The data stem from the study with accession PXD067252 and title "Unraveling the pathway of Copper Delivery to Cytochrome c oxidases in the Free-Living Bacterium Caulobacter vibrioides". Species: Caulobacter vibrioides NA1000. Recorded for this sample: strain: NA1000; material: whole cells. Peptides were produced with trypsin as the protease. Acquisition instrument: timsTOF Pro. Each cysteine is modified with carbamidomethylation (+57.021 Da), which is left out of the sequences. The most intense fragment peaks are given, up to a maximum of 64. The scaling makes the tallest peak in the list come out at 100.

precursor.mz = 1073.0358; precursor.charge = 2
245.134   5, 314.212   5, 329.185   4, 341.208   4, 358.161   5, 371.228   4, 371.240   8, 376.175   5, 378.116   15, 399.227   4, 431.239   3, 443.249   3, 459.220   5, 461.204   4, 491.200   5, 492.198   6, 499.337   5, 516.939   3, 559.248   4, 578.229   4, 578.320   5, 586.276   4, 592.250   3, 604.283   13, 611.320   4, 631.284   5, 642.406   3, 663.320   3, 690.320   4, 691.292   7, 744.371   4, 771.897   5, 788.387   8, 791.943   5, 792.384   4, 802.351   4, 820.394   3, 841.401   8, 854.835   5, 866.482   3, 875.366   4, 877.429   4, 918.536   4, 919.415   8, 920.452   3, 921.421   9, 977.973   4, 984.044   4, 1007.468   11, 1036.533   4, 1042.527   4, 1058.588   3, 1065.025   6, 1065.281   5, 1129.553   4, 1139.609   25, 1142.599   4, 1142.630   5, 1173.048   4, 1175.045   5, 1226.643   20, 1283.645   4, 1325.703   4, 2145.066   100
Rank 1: IMMDITDVSPGDVETGLPVR, probable
Modified residues: none
Formula: C91H153N23O32S2
Mass error: +3.6 ppm
Matched intensity: 53%
Bonds covered: 9 of 19
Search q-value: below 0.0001
Protein: 3-hydroxy-3-methylglutaryl CoA synthase (CCNA_01498, A0A0H3C882)
Position in protein: 432-451
Taxon: Caulobacter vibrioides
Precursor neutral mass: 2144.057 Da
Order taken from the database: I1-M2, T6-D7, P10-E14, T15-L17, P18-R20
Peak assignments: 371.24 (y3), 642.41 (y6), 1139.61 (y11), 1226.64 (y12), 1325.70 (y13), 245.13 (b2), 376.18 (b3), 491.20 (b4), 604.28 (b5), 919.42 (b8), 1007.47 (y19-H2O^2), 358.16 (b3-H2O), 586.28 (b5-H2O), 802.35 (b7-H2O), 2145.07 (parent), 378.12 (int. MMD), 461.20 (int. MDIT)